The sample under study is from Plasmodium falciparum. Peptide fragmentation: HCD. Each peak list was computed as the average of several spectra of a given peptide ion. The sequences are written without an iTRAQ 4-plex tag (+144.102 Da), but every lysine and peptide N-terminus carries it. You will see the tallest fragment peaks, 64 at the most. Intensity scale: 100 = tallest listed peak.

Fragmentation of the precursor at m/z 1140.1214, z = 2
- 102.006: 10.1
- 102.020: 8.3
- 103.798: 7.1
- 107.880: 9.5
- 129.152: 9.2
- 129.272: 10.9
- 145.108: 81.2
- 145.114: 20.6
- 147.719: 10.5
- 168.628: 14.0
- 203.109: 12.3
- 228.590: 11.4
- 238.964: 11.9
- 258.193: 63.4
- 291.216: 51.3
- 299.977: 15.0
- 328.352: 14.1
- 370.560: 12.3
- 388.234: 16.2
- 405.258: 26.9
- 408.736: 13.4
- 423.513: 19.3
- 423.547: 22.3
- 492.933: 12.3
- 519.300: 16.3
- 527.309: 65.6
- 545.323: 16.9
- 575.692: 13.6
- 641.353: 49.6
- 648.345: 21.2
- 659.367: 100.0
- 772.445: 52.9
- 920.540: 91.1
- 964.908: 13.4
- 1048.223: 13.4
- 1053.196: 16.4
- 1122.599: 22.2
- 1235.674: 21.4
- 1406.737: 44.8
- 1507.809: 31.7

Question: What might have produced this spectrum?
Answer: IWTNITGNLSDKENNK
Probability: 99%

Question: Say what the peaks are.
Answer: 659.37 [b4] | 920.54 [y5] | 145.11 [intact tag] | 527.31 [b3-H2O] | 258.19 [b1] | 772.45 [b5] | 291.22 [y1] | 641.35 [b4-H2O] | 1406.74 [y10] | 1507.81 [y11] | 405.26 [y2] | 1122.60 [y7] | 1235.67 [y8] | 648.35 [y4] | 545.32 [b3] | 519.30 [y3] | 388.23 [y2-NH3]

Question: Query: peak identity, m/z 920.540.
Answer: The signal at m/z 920.540 corresponds to y5, namely the last 5 residues (KENNK), charge 1+.

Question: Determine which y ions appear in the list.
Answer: y1, y2, y3, y4, y5, y7, y8, y10 and y11.

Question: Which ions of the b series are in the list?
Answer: b1, b3, b4 and b5.